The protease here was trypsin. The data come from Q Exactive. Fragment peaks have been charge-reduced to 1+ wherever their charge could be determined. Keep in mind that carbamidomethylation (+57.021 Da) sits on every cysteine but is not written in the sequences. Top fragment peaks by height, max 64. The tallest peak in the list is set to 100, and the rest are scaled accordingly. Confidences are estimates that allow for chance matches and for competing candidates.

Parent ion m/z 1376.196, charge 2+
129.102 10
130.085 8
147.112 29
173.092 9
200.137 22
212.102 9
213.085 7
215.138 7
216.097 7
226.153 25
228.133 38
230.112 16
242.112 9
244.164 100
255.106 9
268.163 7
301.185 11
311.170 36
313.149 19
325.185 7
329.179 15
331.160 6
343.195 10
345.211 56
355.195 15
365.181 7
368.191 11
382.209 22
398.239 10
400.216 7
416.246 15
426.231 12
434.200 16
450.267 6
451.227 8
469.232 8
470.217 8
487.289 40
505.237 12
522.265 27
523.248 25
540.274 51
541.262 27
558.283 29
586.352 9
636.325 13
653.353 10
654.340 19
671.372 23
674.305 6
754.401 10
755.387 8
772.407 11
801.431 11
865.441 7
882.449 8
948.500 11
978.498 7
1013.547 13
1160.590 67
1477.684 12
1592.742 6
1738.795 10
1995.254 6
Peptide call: NLTASALTQLFNTTDPDFSQVAATPK
Certainty: 0.99
Mods: none
Theoretical neutral mass: 2750.3763 Da
Matched intensity: 80%
Order taken from the database: N1-L2, S5-A6, Q9-L10, F11-N12, T13-D15, P16-D17, S19-Q20
Fragment annotation:
129.102 10 y1-H2O
130.085 8 y1-NH3
147.112 29 y1
173.092 9 int TA
200.137 22 a2
212.102 9 int TQ-H2O
213.085 7 int DP
215.138 7 int LT
216.097 7 int NT
226.153 25 y2-H2O
228.133 38 b2
230.112 16 int TQ
242.112 9 n/a
244.164 100 y2
255.106 9 n/a
268.163 7 n/a
301.185 11 a3
311.170 36 b3-H2O
313.149 19 n/a
325.185 7 int LTQ-H2O
329.179 15 b3
331.160 6 int TASA
343.195 10 int LTQ
345.211 56 y3
355.195 15 n/a
365.181 7 n/a
368.191 11 n/a
382.209 22 b4-H2O
398.239 10 y4-H2O
400.216 7 b4
416.246 15 y4
426.231 12 n/a
434.200 16 n/a
450.267 6 n/a
451.227 8 n/a
469.232 8 b5-H2O
470.217 8 b5-NH3
487.289 40 y5
505.237 12 n/a
522.265 27 n/a
523.248 25 n/a
540.274 51 b6-H2O
541.262 27 b6-NH3
558.283 29 b6
586.352 9 y6
636.325 13 n/a
653.353 10 b7-H2O
654.340 19 b7-NH3
671.372 23 b7
674.305 6 int PDFSQV
754.401 10 b8-H2O
755.387 8 b8-NH3
772.407 11 b8
801.431 11 y8
865.441 7 n/a
882.449 8 b9-H2O
948.500 11 y9
978.498 7 n/a
1013.547 13 b10
1160.590 67 y11
1477.684 12 y14
1592.742 6 n/a
1738.795 10 y16
1995.254 6 n/a